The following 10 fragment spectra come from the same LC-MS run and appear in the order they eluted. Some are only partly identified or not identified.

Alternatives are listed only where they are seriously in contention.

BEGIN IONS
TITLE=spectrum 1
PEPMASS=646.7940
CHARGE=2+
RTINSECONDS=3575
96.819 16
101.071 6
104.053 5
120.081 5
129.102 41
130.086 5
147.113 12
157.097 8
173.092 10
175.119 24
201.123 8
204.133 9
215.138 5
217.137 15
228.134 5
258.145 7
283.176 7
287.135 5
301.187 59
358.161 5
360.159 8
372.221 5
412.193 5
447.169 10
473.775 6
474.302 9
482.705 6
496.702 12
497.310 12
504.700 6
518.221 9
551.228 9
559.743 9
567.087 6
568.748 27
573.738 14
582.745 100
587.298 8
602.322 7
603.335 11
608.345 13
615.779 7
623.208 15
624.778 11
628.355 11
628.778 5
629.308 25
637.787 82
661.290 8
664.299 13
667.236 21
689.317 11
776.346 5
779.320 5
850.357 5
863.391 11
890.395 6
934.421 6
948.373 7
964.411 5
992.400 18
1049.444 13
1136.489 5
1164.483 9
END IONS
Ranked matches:
* GVTGQADEPVPGK with a calcium ion in place of two protons (+37.947 Da) (unlocalised) (fairly high)
Annotation: 147.113 = y1 | 204.133 = y2 | 301.187 = y3 | 497.310 = y5 | 779.320 = y7 | 850.357 = y8 | 518.221 = y10 2+ | 1136.489 = y11 | 568.748 = y11 2+ | 157.097 = b2 | 258.145 = b3 | 667.236 = b7 | 992.400 = b10 | 130.086 = y1-NH3 | 283.176 = y3-H2O | 608.345 = y6-H2O | 559.743 = y11-H2O 2+ | 129.102 = a2 | 964.411 = a10 | 637.787 = parent-H2O 2+ | 201.123 = VT internal | 287.135 = TGQ internal | 101.071 = Imm-Q

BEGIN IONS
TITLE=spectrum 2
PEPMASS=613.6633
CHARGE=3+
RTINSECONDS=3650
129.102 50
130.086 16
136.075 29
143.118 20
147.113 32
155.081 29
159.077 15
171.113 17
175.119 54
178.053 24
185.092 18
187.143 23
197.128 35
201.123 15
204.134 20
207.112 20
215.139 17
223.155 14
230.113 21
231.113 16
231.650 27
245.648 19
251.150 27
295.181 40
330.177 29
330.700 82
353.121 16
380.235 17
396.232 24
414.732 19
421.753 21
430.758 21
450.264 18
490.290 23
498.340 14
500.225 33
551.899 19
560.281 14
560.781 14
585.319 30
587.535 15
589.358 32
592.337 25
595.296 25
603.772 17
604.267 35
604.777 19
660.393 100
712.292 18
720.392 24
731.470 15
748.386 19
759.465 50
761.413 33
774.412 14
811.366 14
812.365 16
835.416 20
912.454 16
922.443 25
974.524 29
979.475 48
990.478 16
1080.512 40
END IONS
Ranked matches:
* RHPVVAVTGSS(fo)GAGTSTVK (low)
* RHPVVAVTGSSGAGTS(fo)TVK (very low)
* RHPVVAVTGSSGAGTST(fo)VK (very low)
* RHPVVAVTGSSGAGT(fo)STVK (very low)
Localization is not certain.
Annotation (top candidate): 147.113 = y1 | 592.337 = y6 | 720.392 = y8 | 835.416 = y9 | 922.443 = y10 | 979.475 = y11 | 1080.512 = y12 | 490.290 = b4 | 245.648 = b4 2+ | 589.358 = b5 | 295.181 = b5 2+ | 660.393 = b6 | 330.700 = b6 2+ | 759.465 = b7 | 380.235 = b7 2+ | 430.758 = b8 2+ | 129.102 = y1-H2O | 130.086 = y1-NH3 | 421.753 = b8-H2O 2+ | 450.264 = b9-H2O 2+ | 731.470 = a7 | 230.113 = AGT internal

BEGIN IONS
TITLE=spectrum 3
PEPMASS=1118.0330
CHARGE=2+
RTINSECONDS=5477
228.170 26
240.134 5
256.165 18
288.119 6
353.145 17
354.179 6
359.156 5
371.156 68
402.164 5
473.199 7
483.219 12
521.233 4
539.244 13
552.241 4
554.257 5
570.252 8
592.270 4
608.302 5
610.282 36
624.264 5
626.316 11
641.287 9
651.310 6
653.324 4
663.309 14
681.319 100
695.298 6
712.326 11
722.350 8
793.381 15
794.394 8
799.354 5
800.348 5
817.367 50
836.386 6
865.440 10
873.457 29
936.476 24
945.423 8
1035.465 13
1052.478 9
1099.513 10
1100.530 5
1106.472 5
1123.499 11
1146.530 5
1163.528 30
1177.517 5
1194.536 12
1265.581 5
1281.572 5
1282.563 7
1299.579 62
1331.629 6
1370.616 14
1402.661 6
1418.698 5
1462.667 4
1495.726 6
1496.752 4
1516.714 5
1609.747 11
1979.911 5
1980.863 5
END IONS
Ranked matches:
* (cam)-VVPGSEPAAAPQEQPAANSEAAS (very low)
Annotation: 817.367 = y9 | 945.423 = y10 | 1299.579 = y13 | 1370.616 = y14 | 1609.747 = y17 | 1979.911 = y21 | 256.165 = b2 | 626.316 = b6 | 794.394 = b8 | 865.440 = b9 | 936.476 = b10 | 1418.698 = b14 | 359.156 = y4-H2O | 799.354 = y9-H2O | 800.348 = y9-NH3 | 1281.572 = y13-H2O | 1282.563 = y13-NH3 | 608.302 = b6-H2O | 228.170 = a2 | 240.134 = PAA internal | 288.119 = SEA internal | 354.179 = PAAN internal | 371.156 = PGSE internal | 402.164 = ANSE internal | 483.219 = PQEQ internal | 539.244 = PGSEPA internal | 570.252 = PAANSE internal | 651.310 = PQEQPA internal

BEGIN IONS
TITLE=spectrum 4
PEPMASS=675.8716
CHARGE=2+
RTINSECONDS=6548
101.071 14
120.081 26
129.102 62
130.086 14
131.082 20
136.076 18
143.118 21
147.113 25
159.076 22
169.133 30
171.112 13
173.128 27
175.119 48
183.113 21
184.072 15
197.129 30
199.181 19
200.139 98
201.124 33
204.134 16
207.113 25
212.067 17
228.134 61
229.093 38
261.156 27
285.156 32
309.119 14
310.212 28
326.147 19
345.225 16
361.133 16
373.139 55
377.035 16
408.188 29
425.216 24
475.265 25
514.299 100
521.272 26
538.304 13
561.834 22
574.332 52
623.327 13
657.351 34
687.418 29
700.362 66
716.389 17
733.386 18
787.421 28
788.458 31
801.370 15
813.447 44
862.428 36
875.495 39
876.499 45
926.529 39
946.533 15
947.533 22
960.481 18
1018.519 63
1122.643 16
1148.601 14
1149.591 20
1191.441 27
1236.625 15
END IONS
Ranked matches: unassigned

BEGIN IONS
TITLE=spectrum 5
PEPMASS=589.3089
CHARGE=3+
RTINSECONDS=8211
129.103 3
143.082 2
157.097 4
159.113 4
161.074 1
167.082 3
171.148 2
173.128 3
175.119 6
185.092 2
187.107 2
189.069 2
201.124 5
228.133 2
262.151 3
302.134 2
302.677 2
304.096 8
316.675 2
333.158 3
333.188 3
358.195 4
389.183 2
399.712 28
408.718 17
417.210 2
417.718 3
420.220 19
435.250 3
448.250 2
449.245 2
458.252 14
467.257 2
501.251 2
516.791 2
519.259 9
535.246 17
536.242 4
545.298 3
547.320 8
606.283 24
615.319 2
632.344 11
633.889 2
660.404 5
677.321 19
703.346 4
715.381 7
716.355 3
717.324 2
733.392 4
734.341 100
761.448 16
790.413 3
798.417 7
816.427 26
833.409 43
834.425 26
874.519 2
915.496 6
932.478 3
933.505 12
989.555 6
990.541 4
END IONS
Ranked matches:
* (cam)-M(ox)KSVITTVVGAADSASR (low)
* M(ox)K(cam)SVITTVVGAADSASR (very low)
Localization is not certain.
Annotation (top candidate): 175.119 = y1 | 262.151 = y2 | 333.188 = y3 | 420.220 = y4 | 535.246 = y5 | 606.283 = y6 | 677.321 = y7 | 734.341 = y8 | 833.409 = y9 | 417.210 = y9 2+ | 932.478 = y10 | 333.158 = b2 | 167.082 = b2 2+ | 519.259 = b4 | 632.344 = b5 | 316.675 = b5 2+ | 733.392 = b6 | 933.505 = b8 | 467.257 = b8 2+ | 516.791 = b9 2+ | 545.298 = b10 2+ | 501.251 = b4-H2O | 615.319 = b5-NH3 | 715.381 = b6-H2O | 358.195 = b6-H2O 2+ | 816.427 = b7-H2O | 408.718 = b7-H2O 2+ | 915.496 = b8-H2O | 458.252 = b8-H2O 2+ | 129.103 = VG-CO internal | 143.082 = AA internal | 157.097 = VG internal | 159.113 = SV-CO internal | 173.128 = TV-CO internal | 187.107 = SV internal | 201.124 = TV internal | 228.133 = VGA internal

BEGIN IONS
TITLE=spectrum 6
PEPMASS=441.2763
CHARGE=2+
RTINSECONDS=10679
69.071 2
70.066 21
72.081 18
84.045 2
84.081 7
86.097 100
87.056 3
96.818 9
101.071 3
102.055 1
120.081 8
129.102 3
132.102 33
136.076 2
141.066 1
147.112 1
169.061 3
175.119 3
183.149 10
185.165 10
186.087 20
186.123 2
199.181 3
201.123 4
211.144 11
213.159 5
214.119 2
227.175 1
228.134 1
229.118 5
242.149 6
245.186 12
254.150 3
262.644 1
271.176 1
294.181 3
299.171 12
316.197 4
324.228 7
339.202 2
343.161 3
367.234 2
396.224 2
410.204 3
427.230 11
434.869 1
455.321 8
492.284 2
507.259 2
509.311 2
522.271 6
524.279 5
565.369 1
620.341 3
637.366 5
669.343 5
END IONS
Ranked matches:
* ANLQPLLI (high)
Annotation: 132.102 = y1 | 245.186 = y2 | 455.321 = y4 | 186.087 = b2 | 299.171 = b3 | 427.230 = b4 | 524.279 = b5 | 637.366 = b6 | 227.175 = y2-H2O | 169.061 = b2-NH3 | 410.204 = b4-NH3 | 507.259 = b5-NH3 | 620.341 = b6-NH3 | 271.176 = a3 | 183.149 = PL-CO internal | 211.144 = PL internal | 228.134 = NL internal | 242.149 = LQ internal | 324.228 = PLL internal | 339.202 = LQP internal | 70.066 = Imm-P | 84.045 = Imm-Q-NH3 | 86.097 = Imm-L/I | 87.056 = Imm-N | 101.071 = Imm-Q

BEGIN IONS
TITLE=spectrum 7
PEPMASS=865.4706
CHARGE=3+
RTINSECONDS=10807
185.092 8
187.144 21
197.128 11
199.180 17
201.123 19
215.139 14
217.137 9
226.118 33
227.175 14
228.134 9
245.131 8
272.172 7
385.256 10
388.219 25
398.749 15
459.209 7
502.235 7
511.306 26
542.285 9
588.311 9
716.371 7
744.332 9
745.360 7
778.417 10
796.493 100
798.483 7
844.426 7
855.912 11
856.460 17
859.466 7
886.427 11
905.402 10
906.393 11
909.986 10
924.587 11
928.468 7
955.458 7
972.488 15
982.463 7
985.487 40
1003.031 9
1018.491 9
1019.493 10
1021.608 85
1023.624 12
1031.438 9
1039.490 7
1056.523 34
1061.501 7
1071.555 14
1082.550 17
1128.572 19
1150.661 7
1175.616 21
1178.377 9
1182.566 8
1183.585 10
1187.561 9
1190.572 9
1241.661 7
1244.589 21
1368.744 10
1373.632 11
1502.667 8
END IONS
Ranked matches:
* LMAGETLQQVGLTTEPQPPLQTIK isolated at M+1 (fairly high)
Annotation: 796.493 = y7 | 398.749 = y7 2+ | 1021.608 = y9 | 511.306 = y9 2+ | 1150.661 = y10 | 245.131 = b2 | 502.235 = b5 | 716.371 = b7 | 844.426 = b8 | 972.488 = b9 | 1071.555 = b10 | 1128.572 = b11 | 1241.661 = b12 | 955.458 = b9-NH3 | 217.137 = a2 | 859.466 = parent-NH3 3+

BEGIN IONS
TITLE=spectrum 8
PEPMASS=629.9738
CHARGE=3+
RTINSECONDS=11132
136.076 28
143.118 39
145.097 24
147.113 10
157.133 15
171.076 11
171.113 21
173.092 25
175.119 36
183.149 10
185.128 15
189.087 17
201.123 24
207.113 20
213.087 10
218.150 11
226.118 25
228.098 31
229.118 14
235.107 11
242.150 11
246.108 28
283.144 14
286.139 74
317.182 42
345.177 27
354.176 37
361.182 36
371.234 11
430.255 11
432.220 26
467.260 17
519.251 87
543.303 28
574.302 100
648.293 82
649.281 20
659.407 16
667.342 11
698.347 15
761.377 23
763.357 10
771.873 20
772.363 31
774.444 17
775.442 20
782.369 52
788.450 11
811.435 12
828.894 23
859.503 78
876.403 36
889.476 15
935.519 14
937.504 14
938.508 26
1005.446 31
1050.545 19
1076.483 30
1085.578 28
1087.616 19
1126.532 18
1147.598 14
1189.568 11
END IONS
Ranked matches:
* STGVPQQLAEDLESAGER isolated at M+1 (high)
Annotation: 175.119 = y1 | 361.182 = y3 | 432.220 = y4 | 519.251 = y5 | 648.293 = y6 | 761.377 = y7 | 876.403 = y8 | 1005.446 = y9 | 1076.483 = y10 | 1189.568 = y11 | 771.873 = y14 2+ | 189.087 = b2 | 246.108 = b3 | 345.177 = b4 | 698.347 = b7 | 811.435 = b8 | 1126.532 = b11 | 763.357 = y14-NH3 2+ | 171.076 = b2-H2O | 228.098 = b3-H2O | 317.182 = a4 | 354.176 = PQQ internal | 467.260 = PQQL internal | 667.342 = PQQLAE internal

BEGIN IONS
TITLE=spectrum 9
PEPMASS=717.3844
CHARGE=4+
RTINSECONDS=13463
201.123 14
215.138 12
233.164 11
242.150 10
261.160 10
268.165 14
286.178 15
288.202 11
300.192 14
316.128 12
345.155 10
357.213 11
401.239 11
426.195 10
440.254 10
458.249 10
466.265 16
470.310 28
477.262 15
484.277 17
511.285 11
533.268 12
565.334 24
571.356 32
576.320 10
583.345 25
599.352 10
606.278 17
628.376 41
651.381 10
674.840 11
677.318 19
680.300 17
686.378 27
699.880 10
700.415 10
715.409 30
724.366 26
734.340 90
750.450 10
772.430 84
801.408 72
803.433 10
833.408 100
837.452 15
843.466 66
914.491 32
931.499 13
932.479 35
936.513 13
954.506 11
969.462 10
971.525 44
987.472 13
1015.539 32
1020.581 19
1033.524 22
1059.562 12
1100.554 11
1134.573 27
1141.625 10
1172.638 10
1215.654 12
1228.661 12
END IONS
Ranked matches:
* VSVATAGGTSSSLFTVVASGIQAGSGPSVIR isolated at M+3 (fairly high)
Annotation: 288.202 = y2 | 571.356 = y5 | 628.376 = y6 | 715.409 = y7 | 772.430 = y8 | 843.466 = y9 | 971.525 = y10 | 1141.625 = y12 | 1228.661 = y13 | 286.178 = b3 | 357.213 = b4 | 954.506 = y10-NH3 | 477.262 = y10-H2O 2+ | 268.165 = b3-H2O | 440.254 = b5-H2O | 511.285 = b6-H2O | 987.472 = b12-H2O | 1100.554 = b13-H2O | 300.192 = TVV internal

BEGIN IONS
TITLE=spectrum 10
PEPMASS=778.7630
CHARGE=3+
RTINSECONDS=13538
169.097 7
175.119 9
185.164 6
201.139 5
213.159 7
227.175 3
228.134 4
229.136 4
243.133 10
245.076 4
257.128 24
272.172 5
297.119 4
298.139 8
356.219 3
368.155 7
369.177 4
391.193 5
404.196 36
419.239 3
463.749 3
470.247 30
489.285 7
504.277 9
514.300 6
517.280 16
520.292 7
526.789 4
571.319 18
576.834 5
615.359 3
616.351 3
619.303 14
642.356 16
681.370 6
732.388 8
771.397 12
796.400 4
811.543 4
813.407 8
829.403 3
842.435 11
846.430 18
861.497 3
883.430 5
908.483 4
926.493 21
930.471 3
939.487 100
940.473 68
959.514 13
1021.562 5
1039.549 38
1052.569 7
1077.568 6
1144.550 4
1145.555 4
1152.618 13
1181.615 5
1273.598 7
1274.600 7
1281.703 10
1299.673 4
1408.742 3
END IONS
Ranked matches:
* IGSLQQADLLLELPAEAGPLER isolated at M+1 (high)
Annotation: 175.119 = y1 | 514.300 = y4 | 571.319 = y5 | 642.356 = y6 | 771.397 = y7 | 842.435 = y8 | 939.487 = y9 | 470.247 = y9 2+ | 1052.569 = y10 | 526.789 = y10 2+ | 1181.615 = y11 | 813.407 = b8 | 926.493 = b9 | 1281.703 = b12 | 908.483 = b9-H2O | 1021.562 = b10-H2O | 298.139 = PAE internal | 356.219 = LLE internal | 369.177 = PAEA internal

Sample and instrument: Recorded for this sample: organism: Synechococcus; treatment: uninfected. Digest: trypsin. Instrument and fragmentation method: Q Exactive, HCD.